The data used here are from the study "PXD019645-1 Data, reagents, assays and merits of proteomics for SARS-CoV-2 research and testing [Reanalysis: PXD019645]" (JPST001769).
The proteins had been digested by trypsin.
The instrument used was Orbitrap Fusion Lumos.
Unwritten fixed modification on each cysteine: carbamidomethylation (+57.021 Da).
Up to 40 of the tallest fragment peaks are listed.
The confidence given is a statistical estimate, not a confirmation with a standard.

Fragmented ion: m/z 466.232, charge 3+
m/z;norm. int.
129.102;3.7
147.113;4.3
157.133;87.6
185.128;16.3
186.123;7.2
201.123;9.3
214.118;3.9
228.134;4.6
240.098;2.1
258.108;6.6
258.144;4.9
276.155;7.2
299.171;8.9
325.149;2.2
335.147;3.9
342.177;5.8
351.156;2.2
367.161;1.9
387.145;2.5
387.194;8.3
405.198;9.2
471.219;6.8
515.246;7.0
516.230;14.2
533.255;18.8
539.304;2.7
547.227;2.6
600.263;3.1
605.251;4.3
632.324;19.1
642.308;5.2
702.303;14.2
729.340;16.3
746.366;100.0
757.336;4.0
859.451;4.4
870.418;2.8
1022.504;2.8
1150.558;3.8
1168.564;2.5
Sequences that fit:
* DLEQEKDHLNR (0.60)
Observed mass: 1395.674 Da
Annotated peaks: 201.123 [a2]; 539.304 [y4]; 632.324 [y10-H2O++]; 1022.504 [y8-NH3]; 1150.558 [y9-H2O]; 1168.564 [y9]